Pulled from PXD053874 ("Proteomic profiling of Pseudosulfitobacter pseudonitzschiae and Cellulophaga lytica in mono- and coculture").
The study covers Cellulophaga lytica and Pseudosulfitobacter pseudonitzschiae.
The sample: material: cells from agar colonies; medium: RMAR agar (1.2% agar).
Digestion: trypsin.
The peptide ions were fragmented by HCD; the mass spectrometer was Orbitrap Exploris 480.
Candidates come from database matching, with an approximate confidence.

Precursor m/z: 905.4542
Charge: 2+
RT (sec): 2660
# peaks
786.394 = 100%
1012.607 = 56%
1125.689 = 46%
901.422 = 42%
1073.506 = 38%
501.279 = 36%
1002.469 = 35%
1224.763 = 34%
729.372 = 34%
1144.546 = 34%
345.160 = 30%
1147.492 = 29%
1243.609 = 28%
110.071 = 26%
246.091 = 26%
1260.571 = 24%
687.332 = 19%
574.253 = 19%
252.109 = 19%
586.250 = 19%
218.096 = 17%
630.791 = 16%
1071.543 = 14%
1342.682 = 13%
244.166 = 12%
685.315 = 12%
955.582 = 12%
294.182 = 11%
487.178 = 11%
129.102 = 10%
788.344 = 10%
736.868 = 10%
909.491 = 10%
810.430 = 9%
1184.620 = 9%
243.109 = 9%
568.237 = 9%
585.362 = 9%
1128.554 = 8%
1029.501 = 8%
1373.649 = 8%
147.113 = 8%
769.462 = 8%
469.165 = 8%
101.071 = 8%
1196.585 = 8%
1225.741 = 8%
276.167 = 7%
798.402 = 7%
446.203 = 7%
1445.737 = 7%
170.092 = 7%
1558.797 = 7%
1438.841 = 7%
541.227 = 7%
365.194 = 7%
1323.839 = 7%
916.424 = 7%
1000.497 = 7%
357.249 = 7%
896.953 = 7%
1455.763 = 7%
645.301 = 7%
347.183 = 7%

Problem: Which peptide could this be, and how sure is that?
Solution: HNLNFLAVLSYEDFK
How sure: 90%
Not ruled out: none close

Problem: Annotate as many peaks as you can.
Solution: y7 (901.422) | Imm-H (110.071) | b2 (252.109) | y9 (1071.543) | y2 (294.182) | y1-H2O (129.102) | y6 (788.344) | b8 (909.491) | b7 (810.430) | y10 (1184.620) | y1 (147.113) | y12 (1445.737) | y13 (1558.797) | b3 (365.194) | y8 (1000.497) | precursor-NH3^2 (896.953) | b3-H2O (347.183)

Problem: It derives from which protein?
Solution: TonB-dependent receptor plug (Celly_2491, F0RI27, Cellulophaga lytica), residues 511 to 525.